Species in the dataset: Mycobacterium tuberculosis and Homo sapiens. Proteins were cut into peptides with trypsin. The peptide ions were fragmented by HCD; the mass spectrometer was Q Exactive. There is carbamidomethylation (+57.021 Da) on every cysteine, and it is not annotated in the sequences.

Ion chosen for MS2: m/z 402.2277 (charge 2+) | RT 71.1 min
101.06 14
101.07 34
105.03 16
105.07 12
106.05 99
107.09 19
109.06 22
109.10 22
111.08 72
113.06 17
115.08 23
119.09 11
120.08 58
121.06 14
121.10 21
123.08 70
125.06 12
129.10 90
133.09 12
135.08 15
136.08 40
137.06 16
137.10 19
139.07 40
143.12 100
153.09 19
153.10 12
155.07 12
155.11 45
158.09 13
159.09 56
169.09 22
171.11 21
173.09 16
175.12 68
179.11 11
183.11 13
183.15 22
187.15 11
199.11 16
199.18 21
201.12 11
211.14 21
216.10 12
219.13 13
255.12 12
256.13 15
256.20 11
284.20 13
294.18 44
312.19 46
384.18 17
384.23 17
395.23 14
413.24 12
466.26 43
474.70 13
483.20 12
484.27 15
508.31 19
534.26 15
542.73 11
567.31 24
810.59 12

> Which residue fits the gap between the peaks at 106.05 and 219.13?
A gap of 113.08 fits leucine or isoleucine (L/I), residue mass 113.08.

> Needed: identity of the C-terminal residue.
S, that is, serine.

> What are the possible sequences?
TPLTATLS
Match confidence: 99%
Could also be: nothing close

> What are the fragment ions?
106.05 [y1], 219.13 [y2], 199.11 [b2], 312.19 [b3], 413.24 [b4], 484.27 [b5], 201.12 [y2-H2O], 294.18 [b3-H2O], 395.23 [b4-H2O], 466.26 [b5-H2O], 567.31 [b6-H2O], 171.11 [a2], 284.20 [a3]

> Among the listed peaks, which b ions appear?
b2, b3, b4 and b5.

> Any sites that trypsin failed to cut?
Zero missed sites.